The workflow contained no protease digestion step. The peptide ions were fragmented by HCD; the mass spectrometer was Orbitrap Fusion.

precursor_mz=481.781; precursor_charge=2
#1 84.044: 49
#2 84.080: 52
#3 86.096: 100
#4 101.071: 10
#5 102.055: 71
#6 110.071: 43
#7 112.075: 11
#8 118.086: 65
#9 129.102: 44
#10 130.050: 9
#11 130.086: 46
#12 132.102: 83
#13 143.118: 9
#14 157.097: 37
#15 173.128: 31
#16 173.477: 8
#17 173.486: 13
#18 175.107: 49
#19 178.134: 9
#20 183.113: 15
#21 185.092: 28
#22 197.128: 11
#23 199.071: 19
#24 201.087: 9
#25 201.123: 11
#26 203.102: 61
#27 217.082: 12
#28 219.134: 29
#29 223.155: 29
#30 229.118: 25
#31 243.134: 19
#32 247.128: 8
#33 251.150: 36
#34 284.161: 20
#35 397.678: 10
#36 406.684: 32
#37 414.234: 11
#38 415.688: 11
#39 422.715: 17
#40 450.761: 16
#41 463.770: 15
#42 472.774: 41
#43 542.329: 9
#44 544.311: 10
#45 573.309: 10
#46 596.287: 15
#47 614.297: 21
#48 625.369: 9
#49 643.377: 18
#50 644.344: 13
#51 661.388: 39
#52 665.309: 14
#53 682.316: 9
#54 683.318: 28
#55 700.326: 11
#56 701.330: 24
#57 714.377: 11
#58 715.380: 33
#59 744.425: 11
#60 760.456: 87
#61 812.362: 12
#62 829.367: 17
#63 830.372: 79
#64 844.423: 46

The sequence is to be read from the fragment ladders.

In neutral form, the 2+ precursor at m/z 481.781 has a mass of 961.547 Da.

y ions: C-terminus first, starting mass water plus a proton (19.018):
y1 118.086: +99.068 = V
y2 219.134: +101.048 = T
y 661.388: +442.254 = a stretch of undetermined residues
y 760.456: +99.068 = V
Going from the last y ion to the whole peptide (MH+): 202.10 = possibly T + T

b series, read from the N-terminus, starting from a proton (1.007):
b2 203.102: +202.095 = a gap (could be A + M, or C + V, or T + T, in either order)
b 544.311: +341.209 = a stretch of undetermined residues
b 643.377: +99.066 = V
b 744.425: +101.048 = T
From the end of the b ladder to the whole peptide (MH+, less water): 200.12 = a gap (could be L/I + S, or T + V, in either order)

Joining the ladders at b 544.311 and y 661.388: 242.14 = a gap (could be E + L/I, or K + N, in either order)

Reading, N- to C-terminus: [202.095 Da]V[242.14 Da]VTTV (unresolved stretches are given as masses).

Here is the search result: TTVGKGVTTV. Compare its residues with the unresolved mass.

202.095 = TT (calculated 202.095)
242.14 = GKG (calculated 242.138)
Whole peptide: calculated 961.544 Da, measured 961.547.

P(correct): 99%
Fragment annotation:
* 84.080 = K-NH3 immonium
* 118.086 = y1
* 175.107 = a2
* 185.092 = b2-H2O
* 201.123 = y2-H2O
* 203.102 = b2
* 219.134 = y2
* 284.161 = b3-H2O
* 414.234 = b9-H2O++
* 472.774 = precursor-H2O++
* 544.311 = b6
* 625.369 = b7-H2O
* 643.377 = b7
* 661.388 = y7
* 744.425 = b8
* 760.456 = y8